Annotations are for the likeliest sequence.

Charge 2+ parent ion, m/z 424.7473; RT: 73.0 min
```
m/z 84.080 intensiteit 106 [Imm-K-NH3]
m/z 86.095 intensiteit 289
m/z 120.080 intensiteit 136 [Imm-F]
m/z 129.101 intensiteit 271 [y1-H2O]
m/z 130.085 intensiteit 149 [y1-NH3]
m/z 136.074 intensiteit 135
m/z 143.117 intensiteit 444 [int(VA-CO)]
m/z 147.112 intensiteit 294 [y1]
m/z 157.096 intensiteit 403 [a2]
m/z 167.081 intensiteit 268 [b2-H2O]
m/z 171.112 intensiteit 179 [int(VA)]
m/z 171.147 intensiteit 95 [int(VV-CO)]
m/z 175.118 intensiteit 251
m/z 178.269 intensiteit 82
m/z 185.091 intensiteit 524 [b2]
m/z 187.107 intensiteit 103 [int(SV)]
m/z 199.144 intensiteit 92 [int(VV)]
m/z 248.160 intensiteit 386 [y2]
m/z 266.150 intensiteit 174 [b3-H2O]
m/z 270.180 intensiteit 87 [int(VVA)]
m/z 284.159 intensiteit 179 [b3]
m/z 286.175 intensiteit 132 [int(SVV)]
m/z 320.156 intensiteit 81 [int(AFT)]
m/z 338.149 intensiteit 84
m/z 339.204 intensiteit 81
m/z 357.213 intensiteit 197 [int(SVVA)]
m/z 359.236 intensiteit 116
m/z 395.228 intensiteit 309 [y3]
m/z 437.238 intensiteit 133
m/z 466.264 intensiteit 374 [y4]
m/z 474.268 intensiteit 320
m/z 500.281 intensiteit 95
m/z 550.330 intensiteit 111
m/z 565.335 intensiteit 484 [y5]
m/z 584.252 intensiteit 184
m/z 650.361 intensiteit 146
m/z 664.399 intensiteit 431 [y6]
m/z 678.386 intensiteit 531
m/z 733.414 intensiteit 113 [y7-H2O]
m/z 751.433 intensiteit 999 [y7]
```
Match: PSVVAFTK (99%)
Chemical formula: C40H65N9O11 | Theoretical neutral mass: 847.4804 Da | Cleavages seen: 7 of 7 | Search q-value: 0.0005 | Precursor neutral mass: 847.480 Da | Order taken from the database: none

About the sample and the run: The digestion used trypsin. Which fragmentation method? HCD.